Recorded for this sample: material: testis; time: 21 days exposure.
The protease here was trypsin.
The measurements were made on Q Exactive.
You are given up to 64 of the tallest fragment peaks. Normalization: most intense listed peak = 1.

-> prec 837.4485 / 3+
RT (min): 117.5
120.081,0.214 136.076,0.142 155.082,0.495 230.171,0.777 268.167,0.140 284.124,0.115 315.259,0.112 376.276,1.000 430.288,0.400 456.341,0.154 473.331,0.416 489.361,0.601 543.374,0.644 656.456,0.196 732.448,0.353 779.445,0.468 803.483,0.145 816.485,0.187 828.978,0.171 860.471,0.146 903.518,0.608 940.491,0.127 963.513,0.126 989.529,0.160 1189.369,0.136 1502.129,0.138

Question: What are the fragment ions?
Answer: 376.28 (y1) | 489.36 (y2) | 732.45 (y5) | 803.48 (y6) | 963.51 (y7) | 430.29 (b2) | 543.37 (b3) | 656.46 (b4) | 816.49 (b5) | 903.52 (b6) | 155.08 (int PG) | 268.17 (int PGI) | 120.08 (F immonium) | 230.17 (whole tag)

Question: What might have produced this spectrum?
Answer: (tmt)-TVILC(cam)SMVPGIFC(cam)AGADLK(tmt)
Probability correct: 0.90

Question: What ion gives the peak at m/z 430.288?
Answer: Peak m/z 430.288 -> b2: the first 2 residues (TV), charge 1+.

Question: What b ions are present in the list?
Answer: b2, b3, b4, b5 and b6.